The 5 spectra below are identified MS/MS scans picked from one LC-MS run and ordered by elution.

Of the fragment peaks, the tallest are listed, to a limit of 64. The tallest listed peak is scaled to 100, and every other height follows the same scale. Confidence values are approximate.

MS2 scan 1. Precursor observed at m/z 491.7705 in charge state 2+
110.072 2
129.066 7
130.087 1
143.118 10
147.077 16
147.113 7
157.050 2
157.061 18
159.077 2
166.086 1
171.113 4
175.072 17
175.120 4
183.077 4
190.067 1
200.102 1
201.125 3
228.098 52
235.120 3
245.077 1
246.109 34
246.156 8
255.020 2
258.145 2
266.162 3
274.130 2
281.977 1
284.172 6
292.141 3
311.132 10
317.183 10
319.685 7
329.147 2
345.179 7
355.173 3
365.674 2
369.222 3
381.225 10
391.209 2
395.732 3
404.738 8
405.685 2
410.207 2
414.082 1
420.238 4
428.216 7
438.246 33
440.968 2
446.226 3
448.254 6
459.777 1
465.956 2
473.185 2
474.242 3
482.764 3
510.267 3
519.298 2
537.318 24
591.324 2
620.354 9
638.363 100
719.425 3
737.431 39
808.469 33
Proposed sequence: SSAVTVGPHK
Posterior probability: 0.99
Mods: none
Backbone bonds with an ion: 9 of 9
Source protein: Docking protein 2 (DOK2, O60496)
Peak assignments: 110.072 is H immonium; 130.087 is y1-NH3; 143.118 is internal AV-CO; 147.077 is a2; 147.113 is y1; 157.061 is b2-H2O; 159.077 is internal SA; 171.113 is internal AV; 175.072 is b2; 201.125 is internal VT; 228.098 is b3-H2O; 235.120 is internal PH; 246.109 is b3; 258.145 is internal SAV; 266.162 is y2-H2O; 284.172 is y2; 292.141 is internal GPH; 317.183 is a4; 319.685 is y6 2+; 345.179 is b4; 369.222 is y7 2+; 381.225 is y3; 391.209 is internal VGPH; 395.732 is y8-H2O 2+; 404.738 is y8 2+; 420.238 is y4-H2O; 428.216 is b5-H2O; 438.246 is y4; 446.226 is b5; 448.254 is y9 2+; 482.764 is p-H2O 2+; 537.318 is y5; 620.354 is y6-H2O; 638.363 is y6; 719.425 is y7-H2O; 737.431 is y7; 808.469 is y8

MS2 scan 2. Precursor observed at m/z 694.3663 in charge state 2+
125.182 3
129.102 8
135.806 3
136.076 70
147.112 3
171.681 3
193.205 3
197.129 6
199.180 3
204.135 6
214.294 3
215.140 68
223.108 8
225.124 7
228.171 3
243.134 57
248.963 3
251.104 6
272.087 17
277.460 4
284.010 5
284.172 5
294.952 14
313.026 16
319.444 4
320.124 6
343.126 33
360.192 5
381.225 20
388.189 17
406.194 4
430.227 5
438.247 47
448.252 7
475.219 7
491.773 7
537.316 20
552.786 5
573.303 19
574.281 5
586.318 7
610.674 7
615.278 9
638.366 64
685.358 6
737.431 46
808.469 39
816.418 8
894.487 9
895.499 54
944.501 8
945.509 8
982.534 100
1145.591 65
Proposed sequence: ELYSSAVTVGPHK
Posterior probability: 0.99
Mods: none
Backbone bonds with an ion: 11 of 12
Source protein: Docking protein 2 (DOK2, O60496)
Peak assignments: 129.102 is y1-H2O; 136.076 is Y immonium; 147.112 is y1; 215.140 is a2; 223.108 is internal YS-CO; 225.124 is b2-H2O; 243.134 is b2; 251.104 is internal YS; 284.172 is y2; 381.225 is y3; 388.189 is b3-H2O; 406.194 is b3; 438.247 is y4; 448.252 is y9 2+; 475.219 is b4-H2O; 491.773 is y10 2+; 537.316 is y5; 573.303 is y11 2+; 638.366 is y6; 685.358 is p-H2O 2+; 737.431 is y7; 808.469 is y8; 895.499 is y9; 982.534 is y10; 1145.591 is y11

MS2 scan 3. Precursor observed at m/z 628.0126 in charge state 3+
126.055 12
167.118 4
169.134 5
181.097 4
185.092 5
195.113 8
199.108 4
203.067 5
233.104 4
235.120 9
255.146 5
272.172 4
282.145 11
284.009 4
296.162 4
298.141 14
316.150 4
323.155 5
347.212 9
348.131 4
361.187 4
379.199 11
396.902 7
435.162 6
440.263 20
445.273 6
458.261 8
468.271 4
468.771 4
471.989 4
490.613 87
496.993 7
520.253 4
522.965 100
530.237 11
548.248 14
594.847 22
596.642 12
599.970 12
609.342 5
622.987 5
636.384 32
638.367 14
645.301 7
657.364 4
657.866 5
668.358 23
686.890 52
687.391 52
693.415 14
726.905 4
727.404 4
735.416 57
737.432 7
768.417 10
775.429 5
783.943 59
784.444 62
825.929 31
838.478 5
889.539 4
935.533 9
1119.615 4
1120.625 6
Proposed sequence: DSLPPPSPTTPVPAPRPR
Posterior probability: 0.99
Mods: none
Backbone bonds with an ion: 9 of 17
Source protein: Docking protein 2 (DOK2, O60496)
Peak assignments: 203.067 is b2; 255.146 is y2-NH3; 272.172 is y2; 282.145 is internal PPS; 298.141 is b3-H2O; 316.150 is b3; 347.212 is y6 2+; 379.199 is internal PPPS; 445.273 is y8 2+; 522.965 is y15 3+; 594.847 is y11 2+; 638.367 is y12 2+; 686.890 is y13 2+; 687.391 is y13 2+ isotope; 693.415 is y6; 726.905 is y14-NH3 2+; 727.404 is y14-NH3 2+ isotope; 735.416 is y14 2+; 775.429 is y15-NH3 2+; 783.943 is y15 2+; 784.444 is y15 2+ isotope; 889.539 is y8

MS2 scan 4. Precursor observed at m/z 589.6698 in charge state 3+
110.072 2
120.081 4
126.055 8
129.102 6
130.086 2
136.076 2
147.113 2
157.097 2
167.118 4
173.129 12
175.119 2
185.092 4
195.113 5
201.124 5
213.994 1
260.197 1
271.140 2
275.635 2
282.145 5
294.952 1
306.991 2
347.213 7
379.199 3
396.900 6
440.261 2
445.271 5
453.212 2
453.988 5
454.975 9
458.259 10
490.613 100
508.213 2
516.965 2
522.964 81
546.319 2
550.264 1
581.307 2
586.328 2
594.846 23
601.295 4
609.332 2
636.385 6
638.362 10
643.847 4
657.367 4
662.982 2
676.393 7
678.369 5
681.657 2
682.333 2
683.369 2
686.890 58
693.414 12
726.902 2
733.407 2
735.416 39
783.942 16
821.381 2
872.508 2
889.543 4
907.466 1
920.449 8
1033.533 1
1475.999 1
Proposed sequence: SLPPPSPTTPVPAPRPR
Posterior probability: 0.99
Mods: none
Backbone bonds with an ion: 9 of 16
Source protein: Docking protein 2 (DOK2, O60496)
Peak assignments: 173.129 is a2; 175.119 is y1; 201.124 is b2; 282.145 is internal PPS; 347.213 is y6 2+; 379.199 is internal PPPS; 445.271 is y8 2+; 490.613 is y14 3+; 522.964 is y15 3+; 546.319 is y10 2+; 586.328 is y11-NH3 2+; 594.846 is y11 2+; 638.362 is y12 2+; 676.393 is y6-NH3; 678.369 is y13-NH3 2+; 686.890 is y13 2+; 693.414 is y6; 726.902 is y14-NH3 2+; 735.416 is y14 2+; 783.942 is y15 2+; 872.508 is y8-NH3; 889.543 is y8

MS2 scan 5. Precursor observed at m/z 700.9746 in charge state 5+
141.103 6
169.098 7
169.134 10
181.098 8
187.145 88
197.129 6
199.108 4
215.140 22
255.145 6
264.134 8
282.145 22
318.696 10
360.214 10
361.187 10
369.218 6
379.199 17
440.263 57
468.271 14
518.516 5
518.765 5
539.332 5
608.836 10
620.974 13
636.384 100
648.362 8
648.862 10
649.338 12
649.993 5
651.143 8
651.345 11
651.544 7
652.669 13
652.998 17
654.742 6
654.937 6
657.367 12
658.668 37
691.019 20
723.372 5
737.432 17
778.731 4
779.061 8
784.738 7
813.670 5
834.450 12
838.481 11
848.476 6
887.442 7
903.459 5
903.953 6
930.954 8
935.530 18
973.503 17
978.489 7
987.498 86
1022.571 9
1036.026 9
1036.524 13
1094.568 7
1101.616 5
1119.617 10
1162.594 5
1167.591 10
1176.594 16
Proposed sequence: TIPASLPRPDSPYSRPHDSLPPPSPTTPVPAPR
Posterior probability: 0.90
Mods: none
Backbone bonds with an ion: 12 of 32
Source protein: Docking protein 2 (DOK2, O60496)
Peak assignments: 141.103 is internal PA-CO; 169.098 is internal PA; 181.098 is internal PT-H2O; 187.145 is a2; 197.129 is b2-H2O; 199.108 is internal PT; 215.140 is b2; 255.145 is y2-NH3; 264.134 is internal PPS-H2O; 282.145 is internal PPS; 318.696 is y6 2+; 360.214 is y7-H2O 2+; 369.218 is y7 2+; 379.199 is internal PPPS; 440.263 is y4; 468.271 is y9 2+; 539.332 is y5; 608.836 is y12 2+; 636.384 is y6; 648.362 is y13-H2O 2+; 648.862 is y13-H2O 2+ isotope; 657.367 is y13 2+; 737.432 is y7; 838.481 is y8; 935.530 is y9; 973.503 is y27 3+; 1022.571 is y10; 1094.568 is b20 2+; 1101.616 is y11-H2O; 1119.617 is y11

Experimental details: Species sampled: Homo sapiens. Fragmentation used: HCD.